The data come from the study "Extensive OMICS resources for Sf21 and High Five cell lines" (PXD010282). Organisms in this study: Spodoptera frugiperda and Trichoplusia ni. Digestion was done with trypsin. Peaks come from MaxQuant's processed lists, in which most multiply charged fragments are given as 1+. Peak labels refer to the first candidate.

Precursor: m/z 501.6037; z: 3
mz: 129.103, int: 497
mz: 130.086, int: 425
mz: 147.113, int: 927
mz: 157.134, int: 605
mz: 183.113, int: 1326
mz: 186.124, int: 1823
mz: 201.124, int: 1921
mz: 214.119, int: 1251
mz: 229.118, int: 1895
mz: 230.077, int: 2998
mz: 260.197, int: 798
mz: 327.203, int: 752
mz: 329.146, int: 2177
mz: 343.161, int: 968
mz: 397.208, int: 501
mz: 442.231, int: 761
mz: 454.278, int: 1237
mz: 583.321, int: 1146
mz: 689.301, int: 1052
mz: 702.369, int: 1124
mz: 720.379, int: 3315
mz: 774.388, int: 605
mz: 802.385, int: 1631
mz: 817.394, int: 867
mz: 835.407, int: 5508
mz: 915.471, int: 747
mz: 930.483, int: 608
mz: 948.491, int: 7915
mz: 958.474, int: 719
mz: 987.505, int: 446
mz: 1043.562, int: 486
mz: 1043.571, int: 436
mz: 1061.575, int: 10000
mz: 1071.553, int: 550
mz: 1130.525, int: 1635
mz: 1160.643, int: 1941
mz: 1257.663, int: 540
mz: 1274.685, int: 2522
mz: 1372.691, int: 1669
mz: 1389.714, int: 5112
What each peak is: y1 +K = 147.113, y2 +I = 260.197, y4 +GH = 454.278, y5 +E = 583.321, y6 +H = 720.379, y7 +D = 835.407, y8 +L = 948.491, y9 +L = 1061.575, y10 +V = 1160.643, y11 +N = 1274.685, y12 +D = 1389.714, b2 +LD = 229.118, b3 +N = 343.161, b4 +V = 442.231, y1-H2O = 129.103, y1-NH3 = 130.086, y6-H2O = 702.369, y7-H2O = 817.394, y8-H2O = 930.483, y9-H2O = 1043.562, y11-NH3 = 1257.663, y12-NH3 = 1372.691, a2 = 201.124, int NV-CO = 186.124, int NV = 214.119, int DN = 230.077, int NVL = 327.203, int DNV = 329.146
Possible identities:
1) LDNVLLDHEGHIK 99%
PTMs: none | Molecular formula: C66H107N19O21 | Precursor mass error: +0.3 ppm | Explained intensity: 86% | Bonds covered: 11 of 12 | Measured neutral mass: 1501.789 Da